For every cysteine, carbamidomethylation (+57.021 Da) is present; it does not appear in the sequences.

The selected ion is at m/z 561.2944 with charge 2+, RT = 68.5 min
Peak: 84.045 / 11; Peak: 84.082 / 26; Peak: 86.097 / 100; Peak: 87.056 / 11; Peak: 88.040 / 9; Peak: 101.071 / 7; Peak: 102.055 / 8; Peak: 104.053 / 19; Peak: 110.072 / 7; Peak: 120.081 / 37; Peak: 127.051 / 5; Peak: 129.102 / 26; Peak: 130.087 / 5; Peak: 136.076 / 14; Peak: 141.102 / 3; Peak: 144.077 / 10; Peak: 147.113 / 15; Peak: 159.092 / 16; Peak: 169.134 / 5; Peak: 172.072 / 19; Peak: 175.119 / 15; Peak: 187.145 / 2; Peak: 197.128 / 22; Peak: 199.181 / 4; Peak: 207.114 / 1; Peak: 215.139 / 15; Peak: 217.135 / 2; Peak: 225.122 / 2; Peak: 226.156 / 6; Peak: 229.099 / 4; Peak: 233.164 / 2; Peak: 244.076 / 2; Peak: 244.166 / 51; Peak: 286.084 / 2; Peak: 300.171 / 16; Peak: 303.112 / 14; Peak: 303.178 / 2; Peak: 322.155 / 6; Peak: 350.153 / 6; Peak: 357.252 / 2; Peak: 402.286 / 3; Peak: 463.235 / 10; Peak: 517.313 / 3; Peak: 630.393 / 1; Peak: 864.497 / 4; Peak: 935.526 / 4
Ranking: {"NGMLWYIPK": "98%"}
Chemical formula: C54H80N12O12S | Calculated monoisotopic mass: 1120.5739 Da | Intensity explained: 67% | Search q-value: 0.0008
Fragment ions:
147.113  y1+
244.166  y2+
357.252  y3+
172.072  b2+
303.112  b3+
129.102  y1-H2O+
130.087  y1-NH3+
226.156  y2-H2O+
286.084  b3-NH3+
87.056  a1+
144.077  a2+
300.171  internal LW
322.155  internal WY-CO
350.153  internal WY
463.235  internal LWY
84.082  imm(K-NH3)
86.097  imm(L/I)
104.053  imm(M)
136.076  imm(Y)
159.092  imm(W)

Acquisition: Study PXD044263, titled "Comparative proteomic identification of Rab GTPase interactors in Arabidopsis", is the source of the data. Biological source: Arabidopsis thaliana. Recorded for this sample: strain: Col-0; material: roots; treatment: naphthyl acetic acid; dose: 5 µM; time: 3 days after treatment (17 days growth); medium: 0.3x Murashige and Skoog, 1% sucrose, liquid; extract: anti-GFP co-immunoprecipitation of crosslinked microsomes. The proteins were cleaved with trypsin. Run on Q Exactive.